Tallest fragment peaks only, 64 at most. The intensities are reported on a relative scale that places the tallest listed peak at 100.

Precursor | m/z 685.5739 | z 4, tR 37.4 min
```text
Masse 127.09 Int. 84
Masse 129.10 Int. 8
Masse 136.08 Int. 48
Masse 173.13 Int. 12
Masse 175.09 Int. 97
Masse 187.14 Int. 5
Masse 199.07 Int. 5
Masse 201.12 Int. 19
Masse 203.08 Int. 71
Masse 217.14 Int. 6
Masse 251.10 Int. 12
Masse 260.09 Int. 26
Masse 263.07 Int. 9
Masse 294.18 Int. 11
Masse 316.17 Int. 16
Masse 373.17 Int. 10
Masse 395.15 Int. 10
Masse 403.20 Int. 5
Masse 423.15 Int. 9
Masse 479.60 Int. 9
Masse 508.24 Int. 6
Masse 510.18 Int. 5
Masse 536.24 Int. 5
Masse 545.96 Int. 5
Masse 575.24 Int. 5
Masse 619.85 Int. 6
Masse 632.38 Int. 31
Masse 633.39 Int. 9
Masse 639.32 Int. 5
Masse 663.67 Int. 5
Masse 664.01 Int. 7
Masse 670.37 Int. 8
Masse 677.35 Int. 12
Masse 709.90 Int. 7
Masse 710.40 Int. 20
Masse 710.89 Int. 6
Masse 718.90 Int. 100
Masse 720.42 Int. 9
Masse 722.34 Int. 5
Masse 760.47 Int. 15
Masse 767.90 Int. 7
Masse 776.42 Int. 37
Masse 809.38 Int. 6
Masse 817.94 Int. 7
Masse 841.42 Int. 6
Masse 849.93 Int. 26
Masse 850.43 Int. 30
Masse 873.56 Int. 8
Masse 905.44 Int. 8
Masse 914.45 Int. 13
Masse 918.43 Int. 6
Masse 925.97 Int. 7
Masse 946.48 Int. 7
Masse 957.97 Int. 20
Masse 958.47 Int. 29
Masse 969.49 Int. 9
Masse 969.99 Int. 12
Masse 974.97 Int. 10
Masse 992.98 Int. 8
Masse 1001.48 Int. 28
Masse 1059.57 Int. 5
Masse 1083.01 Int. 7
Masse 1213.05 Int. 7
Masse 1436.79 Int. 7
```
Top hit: AMLSGDYSSEM(+15.99)DPTNNHIKPLQFK (99%)
Molecular formula: C118H183N31O40S2; Calculated mass: 2738.2680 Da; Mass error: -0.5 ppm; Intensity explained: 75%; Cleavages seen: 16 of 23; Taxon: Caenorhabditis elegans; Order taken from the database: A1-M2, G5-D6, N15-H17, P20-Q22, F23-K24
Fragment matches: 129.10 = y1-H2O; 136.08 = imm. Y; 173.13 = int(LS-CO); 175.09 = a2; 201.12 = int(LS); 203.08 = b2; 251.10 = int(YS); 260.09 = int(SGD); 263.07 = int(M(+15.99)D); 294.18 = y2; 316.17 = b3; 373.17 = int(LSGD); 403.20 = b4; 423.15 = int(SGDY); 479.60 = y12^3+; 575.24 = b6; 619.85 = y10^2+; 632.38 = y5; 670.37 = y11^2+; 709.90 = y12-H2O^2+; 718.90 = y12^2+; 722.34 = y18^3+; 760.47 = y6; 767.90 = y13-NH3^2+; 776.42 = y13^2+; 817.94 = y14-CH4SO^2+; 841.42 = y14-NH3^2+; 849.93 = y14^2+; 850.43 = y14^2+ 13C; 873.56 = y7; 905.44 = y15-H2O^2+; 914.45 = y15^2+; 925.97 = y16-CH4SO^2+; 957.97 = y16^2+; 958.47 = y16^2+ 13C; 992.98 = y17-NH3^2+; 1001.48 = y17^2+; 1083.01 = y18^2+; 1436.79 = y12

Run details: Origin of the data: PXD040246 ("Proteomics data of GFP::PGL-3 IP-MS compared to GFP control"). Sample organism: Caenorhabditis elegans. Sample details: material: embryos; treatment: heat stress (26 °C); extract: GFP-Trap immunoprecipitation. Enzymatic digestion was performed using trypsin. Run on Orbitrap Exploris 480, fragmented with HCD.